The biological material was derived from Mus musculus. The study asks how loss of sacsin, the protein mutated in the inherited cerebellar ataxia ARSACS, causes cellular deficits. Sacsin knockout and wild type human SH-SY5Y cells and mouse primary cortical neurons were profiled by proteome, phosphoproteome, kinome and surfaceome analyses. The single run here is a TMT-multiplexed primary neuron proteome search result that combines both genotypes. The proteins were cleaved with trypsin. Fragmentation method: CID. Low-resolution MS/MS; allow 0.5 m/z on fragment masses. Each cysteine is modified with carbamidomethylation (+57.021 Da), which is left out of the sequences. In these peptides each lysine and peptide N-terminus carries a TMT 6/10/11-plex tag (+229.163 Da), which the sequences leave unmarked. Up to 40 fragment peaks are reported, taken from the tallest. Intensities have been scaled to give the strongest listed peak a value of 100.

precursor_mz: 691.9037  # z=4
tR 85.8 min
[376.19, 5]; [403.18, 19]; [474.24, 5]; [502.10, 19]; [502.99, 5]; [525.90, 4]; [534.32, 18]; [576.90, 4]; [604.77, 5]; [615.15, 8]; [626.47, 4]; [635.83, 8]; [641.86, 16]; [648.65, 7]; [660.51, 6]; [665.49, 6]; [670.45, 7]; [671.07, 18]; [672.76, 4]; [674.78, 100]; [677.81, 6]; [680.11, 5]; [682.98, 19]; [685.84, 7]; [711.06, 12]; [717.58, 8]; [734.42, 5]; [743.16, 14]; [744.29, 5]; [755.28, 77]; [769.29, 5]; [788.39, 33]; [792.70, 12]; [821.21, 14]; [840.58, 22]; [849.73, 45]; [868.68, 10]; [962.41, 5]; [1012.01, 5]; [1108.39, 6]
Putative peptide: KYPTVLFIYGGPQVQLVNNR
Conf.: 99%
PTMs: only the fixed ones | Cleavages seen: 8 of 19 | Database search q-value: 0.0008 | Species: Mus musculus | Precursor neutral mass: 2763.586 Da
Interpreted peaks:
403.18 → y3
502.10 → y4
615.15 → y5
743.16 → y6
534.32 → y9(2+)
672.76 → y12(2+)
711.06 → b8(2+)
792.70 → b9(2+)
821.21 → b10(2+)
849.73 → b11(2+)
840.58 → b11-H2O(2+)
502.99 → y4 M+1
744.29 → y6 M+1